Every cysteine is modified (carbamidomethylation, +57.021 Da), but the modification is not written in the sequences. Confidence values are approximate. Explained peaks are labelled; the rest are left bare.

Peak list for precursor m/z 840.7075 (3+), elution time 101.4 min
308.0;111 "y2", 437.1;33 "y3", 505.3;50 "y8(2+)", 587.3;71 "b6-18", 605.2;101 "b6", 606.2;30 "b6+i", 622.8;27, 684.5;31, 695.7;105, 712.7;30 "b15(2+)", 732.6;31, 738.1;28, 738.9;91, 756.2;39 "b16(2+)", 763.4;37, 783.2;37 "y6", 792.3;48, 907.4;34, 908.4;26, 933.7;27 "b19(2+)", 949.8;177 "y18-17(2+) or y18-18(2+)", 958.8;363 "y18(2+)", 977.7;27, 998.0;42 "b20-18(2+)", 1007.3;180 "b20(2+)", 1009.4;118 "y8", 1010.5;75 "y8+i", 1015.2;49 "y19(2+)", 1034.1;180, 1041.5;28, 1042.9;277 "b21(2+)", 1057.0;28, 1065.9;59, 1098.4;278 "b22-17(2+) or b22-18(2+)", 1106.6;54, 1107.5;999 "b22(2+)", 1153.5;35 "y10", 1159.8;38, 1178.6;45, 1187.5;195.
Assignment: AMGMTLPGSSSYLAGSPEKFAECE
Probability correct: 0.90
Modified residues: only the fixed ones
Formula: C107H166N26O38S3
Theoretical neutral mass: 2519.1018 Da
Intensity explained: 74%
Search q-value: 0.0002
Protein: Dihydroxy-acid dehydratase, mitochondrial (SPAC17G8.06c, Q10318)

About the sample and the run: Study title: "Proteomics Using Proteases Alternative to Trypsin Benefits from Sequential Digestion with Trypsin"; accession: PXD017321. Organism: Schizosaccharomyces pombe OY26. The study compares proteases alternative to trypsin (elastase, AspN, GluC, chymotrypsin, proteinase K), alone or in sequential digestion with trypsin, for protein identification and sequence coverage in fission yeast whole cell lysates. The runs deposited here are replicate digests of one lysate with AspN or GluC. Recorded for this sample: strain: oy26; material: whole cell lysate; extract: in-gel digest with GluC. Cleaved with Glu-C. Spectra were recorded on LTQ Orbitrap Elite using CID fragmentation. Fragments were measured at unit resolution, so match them within 0.5 m/z.